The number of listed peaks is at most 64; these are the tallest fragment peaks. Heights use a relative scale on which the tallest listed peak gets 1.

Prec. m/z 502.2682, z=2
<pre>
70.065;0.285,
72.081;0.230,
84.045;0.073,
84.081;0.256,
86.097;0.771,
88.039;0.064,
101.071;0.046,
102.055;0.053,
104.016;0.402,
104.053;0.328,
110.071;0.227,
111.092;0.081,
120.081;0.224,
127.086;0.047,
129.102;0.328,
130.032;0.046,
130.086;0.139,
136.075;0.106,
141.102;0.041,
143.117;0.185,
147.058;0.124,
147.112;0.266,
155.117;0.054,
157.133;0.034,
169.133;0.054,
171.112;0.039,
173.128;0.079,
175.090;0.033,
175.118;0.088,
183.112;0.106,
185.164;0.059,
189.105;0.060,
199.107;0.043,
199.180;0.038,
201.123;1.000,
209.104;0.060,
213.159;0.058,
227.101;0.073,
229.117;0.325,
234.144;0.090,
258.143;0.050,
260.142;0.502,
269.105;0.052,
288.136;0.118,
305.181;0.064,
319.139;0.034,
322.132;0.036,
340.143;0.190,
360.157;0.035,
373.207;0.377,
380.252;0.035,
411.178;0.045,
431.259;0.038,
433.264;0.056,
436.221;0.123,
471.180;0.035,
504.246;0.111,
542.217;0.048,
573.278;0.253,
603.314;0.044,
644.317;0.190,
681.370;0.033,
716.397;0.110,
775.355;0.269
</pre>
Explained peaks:
ion	m/z
y1	147.112
y3	373.207
y4	504.246
y5	603.314
y6	716.397
b2	288.136
y1-H2O	129.102
y1-NH3	130.086
y2-H2O	258.143
a1	147.058
a2	260.142
P immonium	70.065
V immonium	72.081
E-H2O immonium	84.045
K-NH3 immonium	84.081
L/I immonium	86.097
E immonium	102.055
M immonium	104.053
Candidates:
1) C[Propionamide]IIVMPEK - 99%
Modified residues: propionamide on C1; Formula: C44H78N10O12S2; Precursor mass error: -2.4 ppm; Intensity explained: 44%; Bond coverage: 5 of 7; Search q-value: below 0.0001; Protein: Cystathionine beta-synthase (CBS, P35520); Neutral mass: 1002.522 Da; Stretches of unproven order: C1-I2, P6-E7

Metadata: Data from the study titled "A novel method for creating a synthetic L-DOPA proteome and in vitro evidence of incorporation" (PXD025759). The sample was prepared from Homo sapiens. Recorded for this sample: strain: SH-SY5Y; material: cell lysate tryptic digest (pooled, untreated cells); treatment: none (unconverted control digest); dose: none. The protease used was trypsin. Instrument for these spectra: Q Exactive.